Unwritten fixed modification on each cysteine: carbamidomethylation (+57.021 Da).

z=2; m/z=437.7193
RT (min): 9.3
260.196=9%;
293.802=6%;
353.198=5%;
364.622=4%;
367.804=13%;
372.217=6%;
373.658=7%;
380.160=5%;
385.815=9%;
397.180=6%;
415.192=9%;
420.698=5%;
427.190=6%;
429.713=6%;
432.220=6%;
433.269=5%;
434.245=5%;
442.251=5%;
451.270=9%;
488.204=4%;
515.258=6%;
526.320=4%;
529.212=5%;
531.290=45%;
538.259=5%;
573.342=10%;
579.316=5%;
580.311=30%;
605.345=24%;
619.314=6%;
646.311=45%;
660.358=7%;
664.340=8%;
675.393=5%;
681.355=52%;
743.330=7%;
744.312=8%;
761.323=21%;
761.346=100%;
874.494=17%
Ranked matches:
* IDDVEQR (0.99)
Molecular formula: C35H59N11O15 | Theoretical neutral mass: 873.4192 Da | Precursor error: +5.5 ppm | Intensity explained: 41% | Taxon: Brucella abortus | Observed mass: 873.424 Da | Stretches of unproven order: E5-R7
Peak labels:
432.220: y3
531.290: y4
646.311: y5
761.346: y6
415.192: y3-NH3
743.330: y6-H2O
744.312: y6-NH3

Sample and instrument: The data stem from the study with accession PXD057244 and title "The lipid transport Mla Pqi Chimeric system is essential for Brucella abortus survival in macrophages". Derived from Brucella abortus. Experimental condition: material: cell lysate; extract: Strep-tag affinity pull-down of MpcA (MagStrep XT beads). Digested with trypsin. The mass spectrometer used for acquisition was timsTOF Pro.